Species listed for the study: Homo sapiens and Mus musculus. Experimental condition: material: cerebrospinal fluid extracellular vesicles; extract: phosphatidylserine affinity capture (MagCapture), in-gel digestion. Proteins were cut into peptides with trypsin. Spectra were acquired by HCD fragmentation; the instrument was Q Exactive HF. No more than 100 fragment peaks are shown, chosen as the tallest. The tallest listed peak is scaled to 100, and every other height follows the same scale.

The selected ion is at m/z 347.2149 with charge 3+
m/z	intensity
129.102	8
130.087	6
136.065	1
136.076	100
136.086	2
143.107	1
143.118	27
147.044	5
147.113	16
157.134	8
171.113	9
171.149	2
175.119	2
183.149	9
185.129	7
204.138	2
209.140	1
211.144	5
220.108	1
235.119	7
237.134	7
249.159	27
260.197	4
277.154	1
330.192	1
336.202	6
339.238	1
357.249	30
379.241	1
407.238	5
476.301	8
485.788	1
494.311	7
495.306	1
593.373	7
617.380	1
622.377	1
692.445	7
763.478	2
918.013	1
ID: YLAVVHPIK (confidence 99%)
Monoisotopic mass: 1038.6226 Da
Matched intensity: 93%
Bonds covered: 7 of 8
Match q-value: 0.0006
Peaks accounted for: 147.11 (y(1)+), 260.20 (y(2)+), 357.25 (y(3)+), 494.31 (y(4)+), 593.37 (y(5)+), 692.45 (y(6)+), 763.48 (y(7)+), 277.15 (b(2)+), 129.10 (y(1)-H2O+), 130.09 (y(1)-NH3+), 339.24 (y(3)-H2O+), 476.30 (y(4)-H2O+), 249.16 (a(2)+), 143.12 (int(AV-CO)), 157.13 (int(LA-CO)), 171.11 (int(AV)), 183.15 (int(PI-CO)), 185.13 (int(LA)), 209.14 (int(VH-CO)), 211.14 (int(PI)), 235.12 (int(HP)), 237.13 (int(VH)), 336.20 (int(VVH)), 407.24 (int(AVVH)), 136.08 (imm(Y))